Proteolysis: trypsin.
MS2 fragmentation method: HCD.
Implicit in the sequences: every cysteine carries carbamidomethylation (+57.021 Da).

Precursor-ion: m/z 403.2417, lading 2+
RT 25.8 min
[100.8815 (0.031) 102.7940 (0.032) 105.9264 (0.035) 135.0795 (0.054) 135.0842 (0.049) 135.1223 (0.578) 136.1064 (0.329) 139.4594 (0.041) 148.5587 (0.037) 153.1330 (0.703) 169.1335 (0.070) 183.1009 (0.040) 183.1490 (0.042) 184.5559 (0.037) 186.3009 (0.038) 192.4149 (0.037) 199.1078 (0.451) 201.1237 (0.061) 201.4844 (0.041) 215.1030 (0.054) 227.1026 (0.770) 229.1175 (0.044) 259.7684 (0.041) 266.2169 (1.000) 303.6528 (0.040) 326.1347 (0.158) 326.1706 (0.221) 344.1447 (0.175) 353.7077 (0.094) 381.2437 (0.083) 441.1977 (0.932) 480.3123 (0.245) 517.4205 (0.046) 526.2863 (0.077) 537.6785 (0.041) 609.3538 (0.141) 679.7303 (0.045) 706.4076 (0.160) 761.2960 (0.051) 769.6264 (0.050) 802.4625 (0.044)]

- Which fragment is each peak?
  153.1330: y_1+, 266.2169: y_2+, 381.2437: y_3+, 480.3123: y_4+, 609.3538: y_5+, 706.4076: y_6+, 353.7077: y_6++, 326.1706: b_3+, 135.1223: y_1-H2O+, 136.1064: y_1-NH3+, 169.1335: a_2+, 199.1078: internal PE-CO, 201.1237: internal EV-CO, 215.1030: internal VD, 227.1026: internal PE, 229.1175: internal EV, 326.1347: internal EVD-H2O, 344.1447: internal EVD, 441.1977: internal PEVD

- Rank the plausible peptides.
    VPEVDIK[Label:13C(6)] [99%]

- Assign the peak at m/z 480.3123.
  You are looking at y_4+ at m/z 480.3123, which corresponds to the last 4 residues (VDIK), charge 1+.

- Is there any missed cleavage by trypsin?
  No site was missed.

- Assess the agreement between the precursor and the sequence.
  Calc. m/z 403.2417, error 0.0 ppm.

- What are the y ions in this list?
  y1, y2, y3, y4, y5 and y6.